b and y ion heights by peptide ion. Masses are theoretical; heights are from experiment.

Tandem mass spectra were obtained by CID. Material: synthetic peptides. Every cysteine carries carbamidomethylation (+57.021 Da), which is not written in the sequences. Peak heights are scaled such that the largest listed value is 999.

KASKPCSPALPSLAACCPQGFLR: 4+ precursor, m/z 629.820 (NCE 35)
200.139/7 [b2]
208.137/6 [b4^2]
218.139/8 [y3^2]
286.150/26 [b8^3]
287.171/15 [b3]
288.203/158 [y2]
309.829/9 [b9^3]
347.523/25 [b10^3]
359.206/171 [y6^2]
380.195/15 [b7^2]
415.266/31 [b4]
435.271/49 [y3]
439.221/184 [y7^2]
446.580/152 [b13^3]
464.239/74 [b9^2]
470.259/791 [b14^3]
492.293/227 [y4]
493.938/999 [b15^3]
512.319/90 [b5]
519.236/304 [y8^2]
520.781/280 [b10^2]
547.281/221 [b16^3]
554.755/313 [y9^2]
569.308/163 [b11^2]
590.273/222 [y10^2]
600.625/151 [b17^3]
620.352/915 [y5]
632.976/6 [b18^3]
646.816/20 [y11^2]
669.366/380 [b13^2]
672.350/66 [b6]
675.662/310 [b19^3]
690.332/43 [y12^2]
694.669/144 [b20^3]
704.884/616 [b14^2]
717.404/631 [y6]
738.858/89 [y13^2]
740.403/563 [b15^2]
743.692/248 [b21^3]
744.036/530 [y20^3]
759.382/96 [b7]
781.387/432 [b22^3]
795.400/57 [y14^2]
820.418/412 [b16^2]
856.435/21 [b8]
877.435/271 [y7]
879.445/66 [y16^2]
900.434/256 [b17^2]
927.472/26 [b9]
948.960/19 [b18^2]
1002.976/19 [y18^2]
1012.989/10 [b19^2]
1037.466/217 [y8]
1040.556/31 [b10]
1041.500/18 [b20^2]
1051.503/18 [y19^2]
1108.503/60 [y9]
1115.550/8 [y20^2]
1179.540/17 [y10]
1408.762/3 [b14]

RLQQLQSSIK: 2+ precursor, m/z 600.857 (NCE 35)
260.197/118 [y2]
270.192/47 [b2]
320.200/106 [b5^2]
338.205/1 [y6^2]
347.229/94 [y3]
384.230/198 [b6^2]
398.251/177 [b3]
402.235/3 [y7^2]
427.746/84 [b7^2]
434.261/232 [y4]
466.264/2 [y8^2]
471.262/28 [b8^2]
522.806/5 [y9^2]
526.310/355 [b4]
562.320/86 [y5]
639.394/335 [b5]
675.404/78 [y6]
767.452/539 [b6]
803.462/41 [y7]
854.484/234 [b7]
931.521/25 [y8]
941.516/674 [b8]
1044.605/61 [y9]
1054.600/999 [b9]

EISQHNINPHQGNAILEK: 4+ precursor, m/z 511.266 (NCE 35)
147.113/1 [y1]
195.123/10 [y3^2]
243.134/14 [b2]
251.665/37 [y4^2]
276.155/19 [y2]
287.184/8 [y5^2]
298.145/1 [b5^2]
330.166/3 [b3]
337.186/7 [y9^3]
344.205/4 [y6^2]
355.167/3 [b6^2]
369.537/37 [y10^3]
389.239/754 [y3]
411.709/17 [b7^2]
433.546/9 [b11^3]
436.745/13 [y8^2]
445.246/206 [y12^3]
452.553/11 [b12^3]
468.730/13 [b8^2]
483.260/23 [y13^3]
490.568/4 [b13^3]
505.275/75 [y9^2]
514.247/1 [b14^3]
528.946/295 [y14^3]
553.801/670 [y10^2]
571.632/144 [y15^3]
573.361/35 [y5]
585.786/3 [b10^2]
589.636/13 [b16^3]
595.283/126 [b5]
600.643/999 [y16^3]
610.823/543 [y11^2]
632.650/2 [b17^3]
638.338/6 [y17^3]
649.815/10 [b11^2]
667.365/50 [y12^2]
678.326/7 [b12^2]
687.404/4 [y6]
709.326/5 [b6]
724.386/10 [y13^2]
735.348/1 [b13^2]
744.425/15 [y7]
770.866/2 [b14^2]
822.410/6 [b7]
827.408/2 [b15^2]
872.484/8 [y8]
883.950/1 [b16^2]
936.453/1 [b8]
1009.543/1 [y9]
1033.506/1 [b9]

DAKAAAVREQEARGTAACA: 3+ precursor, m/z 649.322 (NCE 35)
187.071/4 [b2]
229.124/1 [b5^2]
250.086/29 [y2]
314.177/1 [b7^2]
315.166/11 [b3]
321.123/7 [y3]
386.203/68 [b4]
389.187/2 [y8^2]
392.160/4 [y4]
392.227/4 [b8^2]
457.241/28 [b5]
493.208/1 [y5]
517.738/1 [y10^2]
520.778/9 [b10^2]
528.278/18 [b6]
550.229/10 [y6]
582.259/16 [y11^2]
585.299/18 [b11^2]
627.346/30 [b7]
660.310/28 [y12^2]
698.868/10 [b13^2]
706.330/7 [y7]
709.844/70 [y13^2]
727.379/10 [b14^2]
745.362/163 [y14^2]
777.367/54 [y8]
777.903/54 [b15^2]
780.881/287 [y15^2]
783.447/13 [b8]
813.421/59 [b16^2]
816.400/999 [y16^2]
848.940/216 [b17^2]
880.447/98 [y17^2]
906.410/5 [y9]
912.490/1 [b9]
915.966/5 [y18^2]
928.955/28 [b18^2]
1034.468/7 [y10]
1040.548/2 [b10]
1163.511/6 [y11]
1169.591/2 [b11]

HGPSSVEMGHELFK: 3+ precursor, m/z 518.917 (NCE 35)
147.113/9 [y1]
190.090/1 [b4^2]
195.088/153 [b2]
233.606/1 [b5^2]
283.140/14 [b6^2]
292.140/3 [b3]
294.181/128 [y2]
337.187/172 [y5^2]
365.698/161 [y6^2]
379.172/15 [b4]
407.265/127 [y3]
413.182/17 [b8^2]
431.218/614 [y7^2]
441.692/30 [b9^2]
466.204/275 [b5]
495.739/96 [y8^2]
510.222/188 [b10^2]
536.308/156 [y4]
545.273/39 [y9^2]
565.273/363 [b6]
574.743/650 [b11^2]
588.790/49 [y10^2]
673.367/253 [y5]
680.832/827 [y12^2]
694.315/774 [b7]
704.819/564 [b13^2]
709.343/999 [y13^2]
730.388/688 [y6]
825.356/76 [b8]
861.429/421 [y7]
882.377/105 [b9]
990.471/213 [y8]
1019.436/9 [b10]
1089.540/14 [y9]
1148.479/2 [b11]
1176.572/9 [y10]
1261.563/3 [b12]
1263.604/9 [y11]